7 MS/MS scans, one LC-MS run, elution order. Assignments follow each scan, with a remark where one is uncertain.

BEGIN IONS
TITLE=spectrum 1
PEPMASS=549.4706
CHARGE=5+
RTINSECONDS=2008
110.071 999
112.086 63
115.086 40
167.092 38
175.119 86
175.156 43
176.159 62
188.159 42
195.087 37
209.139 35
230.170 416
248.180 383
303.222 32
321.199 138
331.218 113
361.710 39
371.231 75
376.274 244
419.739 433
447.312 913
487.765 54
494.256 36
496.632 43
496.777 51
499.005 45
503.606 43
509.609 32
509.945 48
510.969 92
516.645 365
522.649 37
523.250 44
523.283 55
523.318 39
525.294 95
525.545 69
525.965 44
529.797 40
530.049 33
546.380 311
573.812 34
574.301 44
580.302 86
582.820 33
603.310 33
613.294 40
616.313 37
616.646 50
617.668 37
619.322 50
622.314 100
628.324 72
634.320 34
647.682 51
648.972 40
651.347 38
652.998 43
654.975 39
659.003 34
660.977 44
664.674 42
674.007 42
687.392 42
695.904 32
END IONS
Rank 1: [TMT6plex]-TPGRQS[Phospho]PGPGHRS[Phospho]PDSGHVAK[TMT6plex], 0.75 / [TMT6plex]-TPGRQS[Phospho]PGPGHRSPDS[Phospho]GHVAK[TMT6plex], 0.15
Localization is not certain.
Fragment assignments (top candidate):
376.27,y1+
447.31,y2+
546.38,y3+
331.22,b1+
321.20,b4++
419.74,b6-H3PO4++
496.78,b8-H3PO4++
573.81,b10-H3PO4++
303.22,a1+
167.09,internal-GH-CO
195.09,internal-GH
110.07,Imm-H
112.09,Imm-R-NH3
230.17,whole tag

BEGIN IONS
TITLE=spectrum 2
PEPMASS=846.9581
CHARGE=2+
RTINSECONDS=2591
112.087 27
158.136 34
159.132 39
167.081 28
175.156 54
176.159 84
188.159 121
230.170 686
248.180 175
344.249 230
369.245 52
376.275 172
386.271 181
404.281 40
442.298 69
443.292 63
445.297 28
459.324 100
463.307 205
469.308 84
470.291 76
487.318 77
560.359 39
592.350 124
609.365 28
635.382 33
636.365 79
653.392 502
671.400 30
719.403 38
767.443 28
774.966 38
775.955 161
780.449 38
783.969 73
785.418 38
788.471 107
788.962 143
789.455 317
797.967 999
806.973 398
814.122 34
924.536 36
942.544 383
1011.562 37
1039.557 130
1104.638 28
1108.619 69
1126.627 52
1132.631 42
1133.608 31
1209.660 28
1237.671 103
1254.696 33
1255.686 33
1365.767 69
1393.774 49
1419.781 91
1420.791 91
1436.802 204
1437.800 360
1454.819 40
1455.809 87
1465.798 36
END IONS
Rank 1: [TMT6plex]-RTPS[Phospho]PGPVESK[TMT6plex], 0.99
Fragment assignments:
376.28,y1+
463.31,y2+
592.35,y3+
788.47,y5+
942.54,y7+
386.27,b1+
487.32,b2+
445.30,y2-H2O+
924.54,y7-H2O+
1011.56,y8-H3PO4+
1108.62,y9-H3PO4+
1209.66,y10-H3PO4+
469.31,b2-H2O+
470.29,b2-NH3+
653.39,b4-H3PO4+
1132.63,b9-H3PO4+
459.32,a2+
797.97,p-H3PO4++
112.09,Imm-R-NH3
230.17,whole tag

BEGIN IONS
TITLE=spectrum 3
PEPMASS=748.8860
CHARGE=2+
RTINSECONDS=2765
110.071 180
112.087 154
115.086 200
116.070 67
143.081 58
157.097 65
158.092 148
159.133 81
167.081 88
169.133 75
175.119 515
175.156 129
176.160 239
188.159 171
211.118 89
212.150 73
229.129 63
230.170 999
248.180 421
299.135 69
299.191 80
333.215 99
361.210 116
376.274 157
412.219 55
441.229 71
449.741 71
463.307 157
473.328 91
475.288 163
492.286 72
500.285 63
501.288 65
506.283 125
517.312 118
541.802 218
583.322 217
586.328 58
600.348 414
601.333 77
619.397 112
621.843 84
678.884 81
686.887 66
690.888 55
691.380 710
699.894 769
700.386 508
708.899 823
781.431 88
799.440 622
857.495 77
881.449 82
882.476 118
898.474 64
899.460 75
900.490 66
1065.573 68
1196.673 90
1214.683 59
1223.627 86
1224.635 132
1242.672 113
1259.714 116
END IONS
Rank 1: [TMT6plex]-MRT[Phospho]PSNLAAAR, 0.95
Fragment assignments:
175.12,y1+
799.44,y8+
361.21,b1+
517.31,b2+
158.09,y1-NH3+
229.13,y2-NH3+
781.43,y8-H2O+
882.48,y9-H3PO4+
500.29,b2-NH3+
600.35,b3-H3PO4+
898.47,b6-H3PO4+
449.74,b6-H3PO4++
506.28,b7-H3PO4++
541.80,b8-H3PO4++
333.22,a1+
699.89,p-H3PO4++
299.14,internal-PSN
412.22,internal-PSNL
112.09,Imm-R-NH3
230.17,whole tag

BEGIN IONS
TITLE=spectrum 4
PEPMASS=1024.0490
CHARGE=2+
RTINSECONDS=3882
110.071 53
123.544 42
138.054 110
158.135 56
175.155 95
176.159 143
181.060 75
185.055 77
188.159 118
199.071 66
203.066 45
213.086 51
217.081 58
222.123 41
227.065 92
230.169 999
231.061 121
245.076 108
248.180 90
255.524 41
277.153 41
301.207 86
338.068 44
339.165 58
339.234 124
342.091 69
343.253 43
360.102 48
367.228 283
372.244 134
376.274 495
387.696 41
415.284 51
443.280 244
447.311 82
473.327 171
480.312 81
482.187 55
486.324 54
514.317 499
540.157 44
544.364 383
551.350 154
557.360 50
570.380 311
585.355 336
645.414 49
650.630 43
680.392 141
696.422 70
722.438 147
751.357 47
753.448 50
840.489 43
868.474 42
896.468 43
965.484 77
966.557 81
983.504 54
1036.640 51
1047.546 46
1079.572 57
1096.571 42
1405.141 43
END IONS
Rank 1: [TMT6plex]-HLAESESLLTS[Phospho]PPK[TMT6plex], 0.65 / [TMT6plex]-HLAESESLLT[Phospho]SPPK[TMT6plex], 0.30
Localization is not certain.
Fragment assignments (top candidate):
376.27,y1+
473.33,y2+
570.38,y3+
367.23,b1+
480.31,b2+
551.35,b3+
680.39,b4+
896.47,b6+
983.50,b7+
965.48,b7-H2O+
339.23,a1+
868.47,a6+
110.07,Imm-H
230.17,whole tag

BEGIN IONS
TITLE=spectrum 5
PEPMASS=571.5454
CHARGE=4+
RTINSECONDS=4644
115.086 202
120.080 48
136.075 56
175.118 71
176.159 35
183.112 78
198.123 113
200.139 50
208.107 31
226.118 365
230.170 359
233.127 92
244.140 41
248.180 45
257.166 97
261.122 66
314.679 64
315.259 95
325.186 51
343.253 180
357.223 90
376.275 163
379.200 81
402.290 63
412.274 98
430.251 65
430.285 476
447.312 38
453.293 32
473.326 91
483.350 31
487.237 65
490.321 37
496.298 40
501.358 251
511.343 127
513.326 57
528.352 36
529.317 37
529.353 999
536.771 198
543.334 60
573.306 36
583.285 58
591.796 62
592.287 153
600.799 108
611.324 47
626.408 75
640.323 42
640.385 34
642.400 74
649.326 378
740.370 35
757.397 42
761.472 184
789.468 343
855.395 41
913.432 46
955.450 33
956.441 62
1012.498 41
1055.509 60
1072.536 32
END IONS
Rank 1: [TMT6plex]-LSVPYVPQVTDEDRLS[Phospho]R, 0.99
Fragment assignments:
175.12,y1+
343.25,b1+
430.29,b2+
529.35,b3+
626.41,b4+
789.47,b5+
244.14,y2-H3PO4+
357.22,y3-H3PO4+
513.33,y4-H3PO4+
257.17,y4-H3PO4++
314.68,y5-H3PO4++
757.40,y6-H3PO4+
379.20,y6-H3PO4++
487.24,y8-H3PO4++
1072.54,y9-H3PO4+
536.77,y9-H3PO4++
600.80,y10-H3PO4++
649.33,y11-H3PO4++
412.27,b2-H2O+
511.34,b3-H2O+
315.26,a1+
402.29,a2+
501.36,a3+
761.47,a5+
198.12,internal-PQ-CO
226.12,internal-PQ
233.13,internal-PY-CO
261.12,internal-PY
325.19,internal-VPQ
136.08,Imm-Y
230.17,whole tag

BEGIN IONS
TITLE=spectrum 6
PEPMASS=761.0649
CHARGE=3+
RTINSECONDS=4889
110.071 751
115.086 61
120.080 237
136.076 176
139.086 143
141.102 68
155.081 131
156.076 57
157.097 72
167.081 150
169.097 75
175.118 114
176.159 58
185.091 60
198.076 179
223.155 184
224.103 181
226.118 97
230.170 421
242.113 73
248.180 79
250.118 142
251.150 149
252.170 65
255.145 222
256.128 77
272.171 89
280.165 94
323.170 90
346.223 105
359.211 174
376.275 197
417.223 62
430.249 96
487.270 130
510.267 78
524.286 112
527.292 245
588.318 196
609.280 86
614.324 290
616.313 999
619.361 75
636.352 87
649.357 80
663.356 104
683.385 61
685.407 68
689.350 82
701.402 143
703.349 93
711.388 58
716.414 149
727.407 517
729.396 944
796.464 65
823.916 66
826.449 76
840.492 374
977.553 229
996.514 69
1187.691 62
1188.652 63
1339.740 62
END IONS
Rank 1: [TMT6plex]-EAGELPTS[Phospho]PLHLLSPGTPR, 0.85 / [TMT6plex]-EAGELPT[Phospho]SPLHLLSPGTPR, 0.10
Localization is not certain.
Fragment assignments (top candidate):
175.12,y1+
272.17,y2+
527.29,y5+
614.32,y6+
727.41,y7+
840.49,y8+
977.55,y9+
1187.69,y11+
359.21,b1+
430.25,b2+
487.27,b3+
616.31,b4+
729.40,b5+
826.45,b6+
255.15,y2-NH3+
510.27,y5-NH3+
711.39,b5-H2O+
996.51,b8-H3PO4+
588.32,a4+
701.40,a5+
155.08,internal-PG
157.10,internal-SP-CO
167.08,internal-SP-H2O
185.09,internal-SP
223.16,internal-LH-CO
224.10,internal-SPG-H2O
242.11,internal-SPG
251.15,internal-LH
256.13,internal-PGT
110.07,Imm-H
230.17,whole tag

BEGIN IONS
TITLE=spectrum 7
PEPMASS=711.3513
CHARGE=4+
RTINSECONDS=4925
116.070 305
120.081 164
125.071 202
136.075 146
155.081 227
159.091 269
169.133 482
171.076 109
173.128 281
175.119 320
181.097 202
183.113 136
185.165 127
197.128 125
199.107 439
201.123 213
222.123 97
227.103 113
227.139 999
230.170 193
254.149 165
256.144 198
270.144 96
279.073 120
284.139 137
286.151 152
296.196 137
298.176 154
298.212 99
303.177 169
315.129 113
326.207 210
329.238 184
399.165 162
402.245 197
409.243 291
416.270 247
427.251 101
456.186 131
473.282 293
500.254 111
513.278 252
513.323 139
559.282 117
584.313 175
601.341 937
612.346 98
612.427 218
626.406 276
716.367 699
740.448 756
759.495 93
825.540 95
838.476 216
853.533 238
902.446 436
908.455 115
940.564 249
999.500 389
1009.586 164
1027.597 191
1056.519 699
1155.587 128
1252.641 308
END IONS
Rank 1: [Acetyl]-ALVTVSRS[Phospho]PPGSGASTPVGPWDQAVQR, 0.70 / [Acetyl]-ALVTVS[Phospho]RSPPGSGASTPVGPWDQAVQR, 0.15
Localization is not certain.
Fragment assignments (top candidate):
175.12,y1+
303.18,y2+
402.25,y3+
473.28,y4+
601.34,y5+
716.37,y6+
902.45,y7+
999.50,y8+
500.25,y8++
1056.52,y9+
1155.59,y10+
1252.64,y11+
227.14,b2+
326.21,b3+
427.25,b4+
286.15,y2-NH3+
584.31,y5-NH3+
409.24,b4-H2O+
838.48,b8-H3PO4+
298.21,a3+
155.08,internal-PG
169.13,internal-PV-CO
173.13,internal-VT-CO
181.10,internal-TP-H2O
183.11,internal-VT-H2O
197.13,internal-PV
199.11,internal-TP
201.12,internal-VT
254.15,internal-PVG
256.14,internal-PW-CO
284.14,internal-PW
298.18,internal-TPV
315.13,internal-DQA
399.17,internal-PWD
456.19,internal-GPWD
159.09,Imm-W

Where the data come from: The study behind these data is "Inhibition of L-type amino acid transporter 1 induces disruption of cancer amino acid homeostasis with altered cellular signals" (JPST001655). In terms of species, the sample is from Homo sapiens. Recorded for this sample: material: biliary tract cancer cells; strain: KKU-213; time: 30 min; extract: Fe(III)-IMAC phosphopeptide enrichment. enzyme=trypsin. Tandem mass spectra were obtained on Q Exactive.